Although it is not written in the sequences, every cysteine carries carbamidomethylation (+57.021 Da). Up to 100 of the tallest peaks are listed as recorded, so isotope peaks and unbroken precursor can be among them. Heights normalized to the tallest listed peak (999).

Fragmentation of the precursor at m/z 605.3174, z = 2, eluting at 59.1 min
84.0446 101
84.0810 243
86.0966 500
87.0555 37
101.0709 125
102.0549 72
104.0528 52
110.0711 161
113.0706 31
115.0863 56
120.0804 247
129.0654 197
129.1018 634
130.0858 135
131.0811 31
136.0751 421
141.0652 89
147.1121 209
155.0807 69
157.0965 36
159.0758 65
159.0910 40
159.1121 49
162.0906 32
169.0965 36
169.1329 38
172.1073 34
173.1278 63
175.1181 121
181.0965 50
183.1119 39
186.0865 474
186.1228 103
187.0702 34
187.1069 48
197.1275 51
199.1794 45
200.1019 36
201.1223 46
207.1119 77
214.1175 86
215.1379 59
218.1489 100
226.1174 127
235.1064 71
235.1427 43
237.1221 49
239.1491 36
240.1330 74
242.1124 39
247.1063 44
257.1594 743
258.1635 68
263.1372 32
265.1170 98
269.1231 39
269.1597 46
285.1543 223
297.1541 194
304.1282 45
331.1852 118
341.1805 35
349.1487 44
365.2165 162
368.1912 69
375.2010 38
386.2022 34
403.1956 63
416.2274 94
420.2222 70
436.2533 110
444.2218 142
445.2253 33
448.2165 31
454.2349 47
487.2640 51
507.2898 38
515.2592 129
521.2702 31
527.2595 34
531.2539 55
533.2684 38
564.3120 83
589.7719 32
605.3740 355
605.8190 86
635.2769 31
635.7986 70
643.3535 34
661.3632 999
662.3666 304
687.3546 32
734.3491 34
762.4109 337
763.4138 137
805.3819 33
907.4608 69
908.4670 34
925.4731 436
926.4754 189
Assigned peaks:
* 147.11 = y1
* 218.15 = y2
* 365.22 = y3
* 436.25 = y4
* 507.29 = y5
* 564.31 = y6
* 661.36 = y7
* 331.19 = y7²⁺
* 762.41 = y8
* 925.47 = y9
* 129.07 = b2
* 186.09 = b3
* 285.15 = b4
* 448.22 = b5
* 129.10 = y1-H2O
* 130.09 = y1-NH3
* 201.12 = y2-NH3
* 907.46 = y9-H2O
* 454.23 = y9-H2O²⁺
* 531.25 = b6-H2O
* 101.07 = a2
* 257.16 = a4
* 420.22 = a5
* 155.08 = internal PG
* 157.10 = internal GV
* 200.10 = internal GAA
* 214.12 = internal GGV
* 226.12 = internal PGA
* 235.14 = internal VY-CO
* 237.12 = internal YT-CO
* 247.11 = internal YT-H2O
* 263.14 = internal VY
* 265.12 = internal YT
* 297.15 = internal PGAA
* 444.22 = internal PGAAF
* 515.26 = internal PGAAFA
* 84.08 = Imm-K-NH3
* 120.08 = Imm-F
* 136.08 = Imm-Y
* 258.16 = a4+i
* 445.23 = internal PGAAF+i
* 662.37 = y7+i
* 763.41 = y8+i
* 908.47 = y9-H2O+i
* 926.48 = y9+i
Leading candidate: AGGVYTPGAAFAK [0.99]
Modifications: none
Calculated monoisotopic mass: 1208.6190 Da
Intensity explained: 69%
Backbone bonds with an ion: 11 of 12
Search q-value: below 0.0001
Taxon: Sparus aurata
Order not fixed by the main ion series: A1-G2

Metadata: The sample comes from Sparus aurata. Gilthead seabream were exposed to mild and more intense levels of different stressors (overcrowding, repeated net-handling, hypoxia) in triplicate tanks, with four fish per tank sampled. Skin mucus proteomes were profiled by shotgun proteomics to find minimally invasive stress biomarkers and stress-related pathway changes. Experimental condition: material: skin mucus; treatment: hypoxia. Protein digestion was performed with trypsin. Measurements were performed with Q Exactive as the instrument.